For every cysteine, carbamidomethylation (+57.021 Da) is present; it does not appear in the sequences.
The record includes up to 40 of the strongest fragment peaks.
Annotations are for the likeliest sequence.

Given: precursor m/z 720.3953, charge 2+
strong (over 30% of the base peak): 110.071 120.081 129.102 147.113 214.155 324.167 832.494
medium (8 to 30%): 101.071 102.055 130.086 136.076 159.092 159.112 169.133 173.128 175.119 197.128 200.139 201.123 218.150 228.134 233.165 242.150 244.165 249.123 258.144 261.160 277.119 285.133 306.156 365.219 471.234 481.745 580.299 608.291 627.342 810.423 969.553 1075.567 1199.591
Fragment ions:
mz,ion
110.071,imm H
120.081,imm F
129.102,y1-H2O
130.086,y1-NH3
147.113,y1
159.112,a2
200.139,y2-H2O
201.123,y2-NH3
218.150,y2
233.165,int. LF-CO
258.144,int. SVA
261.160,int. LF
285.133,int. HF
306.156,b3-H2O
324.167,b3
365.219,y3
471.234,b4
481.745,b9 2+
580.299,a5
608.291,b5
627.342,y11 2+
832.494,y8
969.553,y9
1075.567,b10
Ranking:
1. SVHFHPSVALFAK - 0.99
Chemical formula: C69H102N18O16
Calculated mass: 1438.7721 Da
Bond coverage: 8 of 12
From protein: CCAAT/enhancer-binding protein zeta (CEBPZ, Q03701)
Protein's organism: Homo sapiens
Observed mass: 1438.776 Da

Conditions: The sample was taken from Homo sapiens. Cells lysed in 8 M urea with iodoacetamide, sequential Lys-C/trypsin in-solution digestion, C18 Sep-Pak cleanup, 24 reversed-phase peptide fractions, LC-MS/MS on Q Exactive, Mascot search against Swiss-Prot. Recorded for this sample: run type: fraction series; strain: MHCC97H; material: cells; health: hepatocellular carcinoma; method: Q Exactive, data-dependent LC-MS/MS. Fragmented by HCD.